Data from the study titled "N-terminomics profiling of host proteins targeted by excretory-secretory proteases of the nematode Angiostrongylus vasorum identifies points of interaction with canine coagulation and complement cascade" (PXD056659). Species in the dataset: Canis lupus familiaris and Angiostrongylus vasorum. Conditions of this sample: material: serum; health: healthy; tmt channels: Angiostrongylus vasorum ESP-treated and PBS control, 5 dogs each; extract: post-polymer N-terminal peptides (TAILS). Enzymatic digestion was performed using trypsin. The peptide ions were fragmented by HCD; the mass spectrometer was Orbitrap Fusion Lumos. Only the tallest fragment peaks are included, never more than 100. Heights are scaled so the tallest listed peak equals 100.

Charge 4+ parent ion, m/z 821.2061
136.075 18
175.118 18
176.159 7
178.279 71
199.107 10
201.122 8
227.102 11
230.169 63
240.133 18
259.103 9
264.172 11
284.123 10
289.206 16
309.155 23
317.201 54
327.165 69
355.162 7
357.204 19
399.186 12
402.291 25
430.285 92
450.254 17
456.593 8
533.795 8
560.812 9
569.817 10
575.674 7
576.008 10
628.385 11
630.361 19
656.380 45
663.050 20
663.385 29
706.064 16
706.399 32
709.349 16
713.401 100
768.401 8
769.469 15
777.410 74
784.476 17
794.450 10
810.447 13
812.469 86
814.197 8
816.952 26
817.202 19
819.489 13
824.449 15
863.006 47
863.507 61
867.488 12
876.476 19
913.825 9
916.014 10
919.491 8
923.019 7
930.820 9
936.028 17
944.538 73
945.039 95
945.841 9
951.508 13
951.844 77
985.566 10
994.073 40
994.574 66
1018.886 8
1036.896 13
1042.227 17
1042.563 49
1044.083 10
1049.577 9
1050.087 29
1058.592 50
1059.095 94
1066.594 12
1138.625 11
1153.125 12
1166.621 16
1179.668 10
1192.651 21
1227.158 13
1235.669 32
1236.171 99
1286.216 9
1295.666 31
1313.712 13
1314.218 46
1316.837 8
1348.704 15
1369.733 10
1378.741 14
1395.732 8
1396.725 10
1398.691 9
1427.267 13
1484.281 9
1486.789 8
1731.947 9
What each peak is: {"175.118": "y1 +R", "1066.594": "y7", "533.795": "y7 2+", "1179.668": "y8 +I", "819.489": "y10 2+ +TK[+229.1629]", "863.006": "y11 2+ +S", "575.674": "y11 3+", "944.538": "y12 2+ +Y", "994.073": "y13 2+ +V", "663.050": "y13 3+", "1058.592": "y14 2+ +E", "706.064": "y14 3+", "1235.669": "y18 2+", "1313.712": "y20 2+ +GV", "951.508": "y22 3+ +PE", "317.201": "b1 +[+229.1629]-S", "430.285": "b2 +L", "656.380": "b4 +PE", "713.401": "b5 +G", "812.469": "b6 +V", "1166.621": "b10", "1295.666": "b11 +E", "936.028": "y12-NH3 2+", "985.566": "y13-NH3 2+", "1050.087": "y14-NH3 2+", "1227.158": "y18-NH3 2+", "1369.733": "y21-NH3 2+", "289.206": "a1", "402.291": "a2", "628.385": "a4", "784.476": "a6", "1138.625": "a10", "816.952": "precursor-NH3 4+", "284.123": "internal PEG", "355.162": "internal SN[-17.0265]GI", "136.075": "immonium Y", "230.169": "tag ion", "576.008": "y11 3+ 13C", "663.385": "y13 3+ 13C", "706.399": "y14 3+ 13C", "817.202": "precursor-NH3 4+ 13C", "863.507": "y11 2+ 13C", "945.039": "y12 2+ 13C", "994.574": "y13 2+ 13C", "1059.095": "y14 2+ 13C"}
Putative peptide: [+229.1629]-SLPEGVSN[-17.0265]GIEVYSTK[+229.1629]ISC[+57.0215]K[+229.1629]VTSR
Probability correct: 0.70
Neutral mass: 3280.795 Da